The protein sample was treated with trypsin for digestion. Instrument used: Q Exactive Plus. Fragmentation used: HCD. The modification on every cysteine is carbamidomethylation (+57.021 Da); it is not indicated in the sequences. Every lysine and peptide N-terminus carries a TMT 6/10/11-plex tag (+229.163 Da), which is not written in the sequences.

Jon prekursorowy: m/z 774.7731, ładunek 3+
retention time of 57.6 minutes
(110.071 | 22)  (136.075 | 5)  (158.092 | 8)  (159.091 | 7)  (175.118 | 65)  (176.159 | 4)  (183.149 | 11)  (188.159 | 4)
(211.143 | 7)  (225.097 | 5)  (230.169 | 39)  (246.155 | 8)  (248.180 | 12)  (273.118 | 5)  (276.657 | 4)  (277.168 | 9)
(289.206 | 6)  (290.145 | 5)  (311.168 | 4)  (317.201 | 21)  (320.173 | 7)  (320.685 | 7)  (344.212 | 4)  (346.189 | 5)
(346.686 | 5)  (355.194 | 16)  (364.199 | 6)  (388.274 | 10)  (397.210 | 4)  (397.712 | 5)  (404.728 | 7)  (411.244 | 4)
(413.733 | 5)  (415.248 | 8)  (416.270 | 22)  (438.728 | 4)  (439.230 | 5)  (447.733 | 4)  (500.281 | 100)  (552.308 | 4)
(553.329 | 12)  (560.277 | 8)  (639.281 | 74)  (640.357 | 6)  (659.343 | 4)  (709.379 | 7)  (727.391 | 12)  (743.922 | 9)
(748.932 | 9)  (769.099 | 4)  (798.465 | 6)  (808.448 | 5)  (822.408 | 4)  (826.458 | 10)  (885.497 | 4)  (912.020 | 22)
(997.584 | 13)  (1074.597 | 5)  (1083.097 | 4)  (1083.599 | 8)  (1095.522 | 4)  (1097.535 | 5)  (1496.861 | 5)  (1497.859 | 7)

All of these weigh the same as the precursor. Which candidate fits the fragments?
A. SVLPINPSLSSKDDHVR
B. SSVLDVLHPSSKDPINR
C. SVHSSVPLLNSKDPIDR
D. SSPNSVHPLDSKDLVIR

Final answer: C, SVHSSVPLLNSKDPIDR.

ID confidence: firm, 99%
Explained peaks: 110.071 (imm H) | 158.092 (y1-NH3) | 175.118 (y1) | 183.149 (int. PL-CO) | 211.143 (int. PL) | 225.097 (int. HS) | 230.169 (cleaved tag) | 273.118 (y2-NH3) | 277.168 (b3++) | 289.206 (a1) | 290.145 (y2) | 317.201 (b1) | 320.685 (b4++) | 355.194 (b5-H2O++) | 364.199 (b5++) | 388.274 (a2) | 404.728 (b6-H2O++) | 413.733 (b6++) | 416.270 (b2) | 500.281 (y4) | 553.329 (b3) | 640.357 (b4) | 709.379 (b5-H2O) | 727.391 (b5) | 748.932 (y11++) | 769.099 (precursor-NH3+++) | 798.465 (y12++) | 808.448 (b6-H2O) | 826.458 (b6) | 885.497 (y14++) | 912.020 (b13++) | 1074.597 (b16++) | 1496.861 (y11) | 1497.859 (y11 isotope)